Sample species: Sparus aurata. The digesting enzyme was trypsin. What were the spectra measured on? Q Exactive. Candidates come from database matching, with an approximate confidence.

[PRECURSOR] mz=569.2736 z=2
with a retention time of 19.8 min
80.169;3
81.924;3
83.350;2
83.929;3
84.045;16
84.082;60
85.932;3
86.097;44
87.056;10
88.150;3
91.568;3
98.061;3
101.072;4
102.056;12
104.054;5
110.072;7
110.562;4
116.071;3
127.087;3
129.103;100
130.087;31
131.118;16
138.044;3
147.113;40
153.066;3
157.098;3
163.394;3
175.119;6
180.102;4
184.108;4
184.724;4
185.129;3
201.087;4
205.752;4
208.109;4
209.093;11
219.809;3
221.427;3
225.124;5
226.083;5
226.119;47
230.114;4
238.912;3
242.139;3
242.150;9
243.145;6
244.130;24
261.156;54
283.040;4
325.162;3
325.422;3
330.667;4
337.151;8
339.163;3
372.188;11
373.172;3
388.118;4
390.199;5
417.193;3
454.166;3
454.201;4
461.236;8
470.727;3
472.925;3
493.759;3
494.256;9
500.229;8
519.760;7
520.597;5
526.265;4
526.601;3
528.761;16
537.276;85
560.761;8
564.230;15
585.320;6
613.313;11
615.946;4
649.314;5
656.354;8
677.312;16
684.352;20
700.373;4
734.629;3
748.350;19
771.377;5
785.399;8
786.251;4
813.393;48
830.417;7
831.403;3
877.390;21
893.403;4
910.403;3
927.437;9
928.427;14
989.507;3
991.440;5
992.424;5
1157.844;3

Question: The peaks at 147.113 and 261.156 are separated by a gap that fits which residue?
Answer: The observed gap, 114.043, agrees with the residue mass of asparagine (N), 114.043.

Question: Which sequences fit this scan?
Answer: RMEM[Oxidation]LAENK (95%)

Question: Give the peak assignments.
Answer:
129.10,y1-H2O
537.28,parent-CH4SO++
84.08,imm K-NH3
261.16,y2
813.39,b7-CH4SO
86.10,imm L/I
147.11,y1
130.09,y1-NH3
244.13,y2-NH3
877.39,b7
684.35,b6-CH4SO
748.35,b6
677.31,b5
84.05,imm E-H2O
564.23,b4
102.06,imm E
613.31,b5-CH4SO
372.19,y3-H2O
87.06,imm N
927.44,b8-CH4SO
560.76,parent-NH3++
461.24,y4
500.23,b4-CH4SO
243.15,y2-H2O
991.44,b8
390.20,y3
104.05,imm M
649.31,a5
339.16,b5++
417.19,b3
373.17,y3-NH3

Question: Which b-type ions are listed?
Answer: b3, b4, b5, b6, b7 and b8.